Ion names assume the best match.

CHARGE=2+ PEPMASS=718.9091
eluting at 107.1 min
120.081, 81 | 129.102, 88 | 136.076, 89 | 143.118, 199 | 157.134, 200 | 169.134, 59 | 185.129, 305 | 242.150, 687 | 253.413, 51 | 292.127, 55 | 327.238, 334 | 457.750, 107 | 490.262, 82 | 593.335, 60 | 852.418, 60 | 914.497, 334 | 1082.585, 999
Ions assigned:
490.26: y4
914.50: y8
457.75: y8^2
1082.59: y10
185.13: b2
242.15: b3
129.10: y1-H2O
157.13: a2
Top candidate: ALGIPAPVEVTQNK (90%)
Modifications: none | Matched intensity: 74% | Bond coverage: 5 of 13 | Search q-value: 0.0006

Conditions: The sample was taken from Nautilia sp. PV-1. Sample conditions: strain: PV-1; material: cells; genome: NZ_CP026530. The protease here was trypsin. Mass spectrometer used: Q Exactive HF.